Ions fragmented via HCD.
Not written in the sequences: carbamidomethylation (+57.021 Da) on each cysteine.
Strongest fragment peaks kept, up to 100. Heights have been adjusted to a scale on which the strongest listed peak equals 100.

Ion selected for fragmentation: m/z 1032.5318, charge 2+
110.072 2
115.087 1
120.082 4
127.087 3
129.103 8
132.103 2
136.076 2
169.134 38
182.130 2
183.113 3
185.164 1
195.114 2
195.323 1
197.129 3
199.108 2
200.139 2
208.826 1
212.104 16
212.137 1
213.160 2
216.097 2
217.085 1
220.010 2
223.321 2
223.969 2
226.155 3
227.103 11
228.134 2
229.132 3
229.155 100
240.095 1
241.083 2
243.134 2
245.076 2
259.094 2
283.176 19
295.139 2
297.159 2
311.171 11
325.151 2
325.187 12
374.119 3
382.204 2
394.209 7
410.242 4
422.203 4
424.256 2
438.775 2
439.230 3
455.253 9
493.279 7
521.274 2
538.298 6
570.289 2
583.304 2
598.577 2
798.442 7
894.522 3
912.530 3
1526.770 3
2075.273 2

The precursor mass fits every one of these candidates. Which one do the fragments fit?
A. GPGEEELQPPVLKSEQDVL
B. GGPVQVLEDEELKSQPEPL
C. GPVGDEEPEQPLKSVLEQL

Answer B: GGPVQVLEDEELKSQPEPL. Per candidate, the matched b and y ions number 2 for A, 10 for B and 2 for C.

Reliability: 99%
Fragment matches: 229.155 [y2], 169.134 [PV-28 internal], 283.176 [a4], 212.104 [b3], 325.187 [PVQ internal], 311.171 [b4], 227.103 [PE internal], 455.253 [y4], 798.442 [y7], 538.298 [b6], 422.203 [b5-17], 1526.770 [y13], 197.129 [PV internal], 374.119 [EDE internal], 439.230 [b5], 521.274 [b6-17], 259.094 [EE internal], 245.076 [ED internal], 199.108 [PE-28 internal], 424.256 [PVQV internal], 216.097 [SQ internal], 241.083 [EE-18 internal], 200.139 [VQ-28 internal], 228.134 [VQ internal], 583.304 [y5], 213.160 [VL internal], 132.103 [y1], 243.134 [LE internal], 185.164 [VL-28 internal]